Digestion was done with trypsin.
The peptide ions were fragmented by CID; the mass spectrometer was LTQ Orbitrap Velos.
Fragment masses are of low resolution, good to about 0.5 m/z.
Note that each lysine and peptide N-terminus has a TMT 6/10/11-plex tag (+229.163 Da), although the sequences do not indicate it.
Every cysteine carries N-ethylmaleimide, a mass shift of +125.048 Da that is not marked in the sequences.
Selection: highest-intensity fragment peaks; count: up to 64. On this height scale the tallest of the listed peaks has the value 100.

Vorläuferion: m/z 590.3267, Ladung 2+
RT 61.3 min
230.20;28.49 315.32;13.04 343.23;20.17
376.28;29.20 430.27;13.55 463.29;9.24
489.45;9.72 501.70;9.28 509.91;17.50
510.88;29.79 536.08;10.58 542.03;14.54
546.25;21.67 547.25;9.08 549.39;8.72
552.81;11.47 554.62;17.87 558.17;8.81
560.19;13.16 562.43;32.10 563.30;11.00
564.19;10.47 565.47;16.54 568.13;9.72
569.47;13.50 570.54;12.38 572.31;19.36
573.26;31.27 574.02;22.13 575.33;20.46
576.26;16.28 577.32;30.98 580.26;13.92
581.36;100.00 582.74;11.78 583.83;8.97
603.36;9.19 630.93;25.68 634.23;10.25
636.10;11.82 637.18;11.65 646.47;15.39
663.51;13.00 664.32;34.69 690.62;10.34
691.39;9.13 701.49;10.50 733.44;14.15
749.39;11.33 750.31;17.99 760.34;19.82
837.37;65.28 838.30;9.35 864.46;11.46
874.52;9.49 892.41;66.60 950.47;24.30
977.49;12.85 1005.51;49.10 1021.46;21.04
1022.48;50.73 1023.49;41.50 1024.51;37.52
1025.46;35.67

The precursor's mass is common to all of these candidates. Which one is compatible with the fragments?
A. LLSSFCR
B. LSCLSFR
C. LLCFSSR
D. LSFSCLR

Answer: D
Matched b and y ions stand at 4 for A, 5 for B, 3 for C and 9 for D.

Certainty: 99%
Fragment assignments:
581.36 precursor-H2O++
892.41 b5
837.37 y6
1005.51 b6
664.32 b4
577.32 b3
343.23 b1
750.31 y5
430.27 b2
315.32 a1
864.46 a5
838.30 y6 M+1
603.36 y4
549.39 a3